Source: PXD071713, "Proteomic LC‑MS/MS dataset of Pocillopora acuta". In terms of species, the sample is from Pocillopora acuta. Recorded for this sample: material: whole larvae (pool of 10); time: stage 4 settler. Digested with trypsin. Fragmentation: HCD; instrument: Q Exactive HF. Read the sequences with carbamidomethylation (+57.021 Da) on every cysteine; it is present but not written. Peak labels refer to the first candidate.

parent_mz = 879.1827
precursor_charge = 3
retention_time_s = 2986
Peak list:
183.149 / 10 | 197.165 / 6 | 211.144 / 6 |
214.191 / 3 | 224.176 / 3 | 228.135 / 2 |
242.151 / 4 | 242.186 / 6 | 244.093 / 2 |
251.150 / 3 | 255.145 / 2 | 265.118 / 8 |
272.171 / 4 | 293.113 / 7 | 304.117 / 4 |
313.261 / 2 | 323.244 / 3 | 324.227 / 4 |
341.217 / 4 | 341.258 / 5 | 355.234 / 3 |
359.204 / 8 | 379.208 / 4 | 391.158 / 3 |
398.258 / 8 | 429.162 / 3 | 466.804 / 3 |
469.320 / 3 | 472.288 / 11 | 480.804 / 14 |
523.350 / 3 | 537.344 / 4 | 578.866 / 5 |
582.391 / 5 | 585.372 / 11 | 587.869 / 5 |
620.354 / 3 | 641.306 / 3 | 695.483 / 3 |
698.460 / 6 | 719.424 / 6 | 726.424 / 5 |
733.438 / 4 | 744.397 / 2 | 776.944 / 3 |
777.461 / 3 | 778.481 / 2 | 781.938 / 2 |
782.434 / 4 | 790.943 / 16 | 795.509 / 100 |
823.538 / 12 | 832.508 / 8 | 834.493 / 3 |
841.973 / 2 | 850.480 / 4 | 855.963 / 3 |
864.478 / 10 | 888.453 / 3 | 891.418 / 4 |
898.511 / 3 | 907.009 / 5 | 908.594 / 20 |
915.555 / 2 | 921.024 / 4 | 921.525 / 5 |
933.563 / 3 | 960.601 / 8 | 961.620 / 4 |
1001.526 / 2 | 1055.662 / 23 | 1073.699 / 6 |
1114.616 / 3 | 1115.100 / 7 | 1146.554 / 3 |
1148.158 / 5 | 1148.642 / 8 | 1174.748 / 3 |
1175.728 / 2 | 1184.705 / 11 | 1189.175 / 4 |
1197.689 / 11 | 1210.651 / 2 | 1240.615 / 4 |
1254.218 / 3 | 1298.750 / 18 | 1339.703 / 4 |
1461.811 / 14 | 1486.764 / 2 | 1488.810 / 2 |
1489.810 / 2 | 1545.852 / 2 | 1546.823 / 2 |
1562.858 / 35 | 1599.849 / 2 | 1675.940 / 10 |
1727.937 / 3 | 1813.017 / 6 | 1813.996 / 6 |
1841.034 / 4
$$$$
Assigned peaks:
y7 795.509
y13 1562.858
y9 1055.662
y8 908.594
y11 1298.750
b14++ 790.943
b9++ 480.804
y12 1461.811
b8 823.538
y4 472.288
y5 585.372
y10 1184.705
y21++ 1197.689
y14 1675.940
b15++ 864.478
int LP-CO 183.149
y3 359.204
b9 960.601
int TY 265.118
y7++ 398.258
int LP 211.144
y15 1813.017
b2 242.186
y6 698.460
b16++ M+1 921.525
b11++ 587.869
b13++ 726.424
y20++ 1148.158
y15++ 907.009
b6 582.391
b11-H2O++ 578.866
b3 341.258
y2 272.171
int LQ 242.151
b16++ 921.024
b14-NH3++ 782.434
y21-NH3++ 1189.175
b16 1841.034
int LQH 379.208
b3-NH3 324.227
y6-NH3++ 341.217
b10++ 537.344
b7 695.483
b2-H2O 224.176
b5 469.320
y22++ 1254.218
int ILQ 355.234
b3-H2O 323.244
b15 1727.937
a2 214.191
b15-NH3++ 855.963
int HI 251.150
int NE 244.093
a3 313.261
y13++ 781.938
y2-NH3 255.145
y4-NH3++ 228.135
y7-NH3 778.481
Peptide call: KIVGAILQHITYNEFLPLILSPR
Certainty: 0.99
Theoretical neutral mass: 2634.5261 Da
Mass error: +0.1 ppm
Backbone bonds with an ion: 20 of 22
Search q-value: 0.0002
From protein: Peroxidase (PMEA_00003783, A0AAU9WDK4)
Location: 451-473
Measured neutral mass: 2634.526 Da
Order taken from the database: G4-A5, P22-R23